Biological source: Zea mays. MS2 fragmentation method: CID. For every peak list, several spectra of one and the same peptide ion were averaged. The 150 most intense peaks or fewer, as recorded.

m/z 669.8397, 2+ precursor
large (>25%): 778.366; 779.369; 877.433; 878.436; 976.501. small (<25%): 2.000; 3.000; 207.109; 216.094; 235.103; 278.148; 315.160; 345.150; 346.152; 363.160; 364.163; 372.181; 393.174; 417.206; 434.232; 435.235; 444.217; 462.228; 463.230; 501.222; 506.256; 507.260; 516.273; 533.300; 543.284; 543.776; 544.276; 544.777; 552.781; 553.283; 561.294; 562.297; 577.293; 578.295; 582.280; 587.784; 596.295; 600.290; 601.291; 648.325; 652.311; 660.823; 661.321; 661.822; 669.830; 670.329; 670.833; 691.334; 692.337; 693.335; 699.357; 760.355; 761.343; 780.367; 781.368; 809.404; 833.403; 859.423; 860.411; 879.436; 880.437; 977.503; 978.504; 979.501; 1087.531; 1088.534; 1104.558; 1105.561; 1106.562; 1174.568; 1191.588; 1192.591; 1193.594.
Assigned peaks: 278.148 = y2 +MK, 393.174 = y3 +D, 506.256 = y4 +L, 577.293 = y5 +A, 691.334 = y6 +N, 778.366 = y7 +S, 877.433 = y8 +V, 976.501 = y9 +V, 1104.558 = y10 +Q, 552.781 = y10++, 1191.588 = y11 +S, 596.295 = y11++, 235.103 = b2 +FS, 363.160 = b3 +Q, 462.228 = b4 +V, 561.294 = b5 +V, 648.325 = b6 +S, 833.403 = b8 +NA, 760.355 = y7-H2O, 761.343 = y7-NH3, 859.423 = y8-H2O, 860.411 = y8-NH3, 1087.531 = y10-NH3, 543.776 = y10-H2O++, 587.784 = y11-NH3++, 345.150 = b3-H2O, 444.217 = b4-H2O, 543.284 = b5-H2O, 207.109 = a2, 434.232 = a4, 533.300 = a5, 660.823 = parent-H2O++, 669.830 = parent++, 216.094 = int(SQ), 315.160 = int(SQV), 372.181 = int(VSNA), 346.152 = b3-H2O 13C, 364.163 = b3 13C, 435.235 = a4 13C, 463.230 = b4 13C, 507.260 = y4 13C, 544.276 = y10-H2O++ 13C, 544.777 = y10-H2O++ 13C2, 553.283 = y10++ 13C, 562.297 = b5 13C, 578.295 = y5 13C, 661.321 = parent-H2O++ 13C, 661.822 = parent-H2O++ 13C2, 670.329 = parent++ 13C, 670.833 = parent++ 13C2, 692.337 = y6 13C, 693.335 = y6 13C2, 779.369 = y7 13C, 780.367 = y7 13C2, 781.368 = y7 13C3, 878.436 = y8 13C, 879.436 = y8 13C2, 880.437 = y8 13C3, 977.503 = y9 13C, 978.504 = y9 13C2, 979.501 = y9 13C3, 1088.534 = y10-NH3 13C, 1105.561 = y10 13C, 1106.562 = y10 13C2, 1192.591 = y11 13C, 1193.594 = y11 13C2
Candidate sequences: {"FSQVVSNALDMK": "99%"}
PTMs: none; Formula: C58H95N15O19S; Monoisotopic mass: 1337.6649 Da